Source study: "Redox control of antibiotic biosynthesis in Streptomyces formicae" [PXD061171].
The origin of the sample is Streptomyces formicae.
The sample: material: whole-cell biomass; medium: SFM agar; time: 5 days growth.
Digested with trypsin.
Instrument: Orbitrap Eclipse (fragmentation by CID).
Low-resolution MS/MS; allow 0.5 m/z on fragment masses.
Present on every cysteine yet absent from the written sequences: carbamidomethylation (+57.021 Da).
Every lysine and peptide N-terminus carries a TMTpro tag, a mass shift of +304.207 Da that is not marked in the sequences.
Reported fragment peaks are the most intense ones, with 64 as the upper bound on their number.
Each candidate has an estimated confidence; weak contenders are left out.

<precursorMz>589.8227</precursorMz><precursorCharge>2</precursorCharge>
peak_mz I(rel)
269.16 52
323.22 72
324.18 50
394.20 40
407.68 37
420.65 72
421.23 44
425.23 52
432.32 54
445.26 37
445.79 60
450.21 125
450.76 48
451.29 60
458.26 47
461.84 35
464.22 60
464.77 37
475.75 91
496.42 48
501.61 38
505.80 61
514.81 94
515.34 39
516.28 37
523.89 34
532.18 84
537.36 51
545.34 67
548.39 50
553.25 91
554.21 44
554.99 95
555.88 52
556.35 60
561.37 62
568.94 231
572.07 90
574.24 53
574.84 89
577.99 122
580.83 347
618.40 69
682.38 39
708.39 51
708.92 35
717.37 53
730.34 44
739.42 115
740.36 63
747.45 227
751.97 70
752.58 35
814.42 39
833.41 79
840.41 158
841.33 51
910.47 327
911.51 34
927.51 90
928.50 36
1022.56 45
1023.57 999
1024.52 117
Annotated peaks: b6 1023.57, p-H2O²⁺ 580.83, b5 910.47, b4 747.45, b6 isotope 1024.52, b3 618.40, y4 561.37, y3 432.32, y2 269.16, b5 isotope 911.51
Putative peptide: ALEEYLH, probability 85%
Calculated monoisotopic mass: 1177.6304 Da | Share of listed intensity explained: 40% | Cleavage: one end was not made by the enzyme | Order not shown by the fragments: A1-E3